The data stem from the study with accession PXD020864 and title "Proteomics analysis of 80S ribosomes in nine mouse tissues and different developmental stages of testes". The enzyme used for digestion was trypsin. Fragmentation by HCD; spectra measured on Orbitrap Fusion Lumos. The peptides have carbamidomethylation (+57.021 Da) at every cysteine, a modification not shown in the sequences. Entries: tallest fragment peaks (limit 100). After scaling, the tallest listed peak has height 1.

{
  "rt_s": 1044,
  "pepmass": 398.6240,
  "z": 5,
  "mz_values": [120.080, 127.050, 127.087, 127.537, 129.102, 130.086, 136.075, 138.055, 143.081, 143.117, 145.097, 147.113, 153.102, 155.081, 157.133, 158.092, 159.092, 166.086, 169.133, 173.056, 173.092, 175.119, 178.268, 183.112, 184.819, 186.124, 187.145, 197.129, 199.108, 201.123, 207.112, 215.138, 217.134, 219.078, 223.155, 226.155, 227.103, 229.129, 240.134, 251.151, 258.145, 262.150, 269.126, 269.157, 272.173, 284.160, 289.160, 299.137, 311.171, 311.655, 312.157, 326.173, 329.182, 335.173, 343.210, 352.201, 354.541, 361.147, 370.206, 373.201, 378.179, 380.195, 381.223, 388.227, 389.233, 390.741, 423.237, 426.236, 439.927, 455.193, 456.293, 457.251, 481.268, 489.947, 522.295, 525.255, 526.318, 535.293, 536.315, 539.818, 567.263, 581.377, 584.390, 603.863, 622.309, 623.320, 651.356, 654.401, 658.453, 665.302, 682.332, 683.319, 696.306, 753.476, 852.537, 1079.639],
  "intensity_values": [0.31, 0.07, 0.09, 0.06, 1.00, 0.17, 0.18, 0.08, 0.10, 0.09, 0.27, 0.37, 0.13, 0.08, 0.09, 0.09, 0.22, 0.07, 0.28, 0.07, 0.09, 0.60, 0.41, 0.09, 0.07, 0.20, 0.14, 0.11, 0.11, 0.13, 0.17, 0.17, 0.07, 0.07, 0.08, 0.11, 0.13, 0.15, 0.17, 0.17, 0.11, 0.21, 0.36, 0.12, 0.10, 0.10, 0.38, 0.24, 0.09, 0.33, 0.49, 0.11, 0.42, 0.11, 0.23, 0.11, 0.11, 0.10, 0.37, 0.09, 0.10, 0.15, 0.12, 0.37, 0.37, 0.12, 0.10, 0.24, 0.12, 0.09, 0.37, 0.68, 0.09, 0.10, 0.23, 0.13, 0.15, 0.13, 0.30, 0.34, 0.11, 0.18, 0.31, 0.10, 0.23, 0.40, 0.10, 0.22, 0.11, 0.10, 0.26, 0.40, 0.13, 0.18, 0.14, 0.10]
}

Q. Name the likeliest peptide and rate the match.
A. KEAPPMEKPEVVKTHLR [0.99]

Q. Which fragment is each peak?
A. 158.09 -> y1-17; 175.12 -> y1; 240.13 -> b2-18; 258.15 -> b2; 262.15 -> b5^2; 311.17 -> b3-18; 312.16 -> b3-17; 326.17 -> internal-PEV; 329.18 -> b3; 352.20 -> internal-THL; 426.24 -> b4; 455.19 -> internal-PPME; 522.30 -> b14^3; 526.32 -> y4; 539.82 -> y9^2; 603.86 -> y10^2; 654.40 -> y5; 753.48 -> y6; 852.54 -> y7

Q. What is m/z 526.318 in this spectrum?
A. m/z 526.318 is assigned as y4, that is, the last 4 residues (THLR), charge 1+.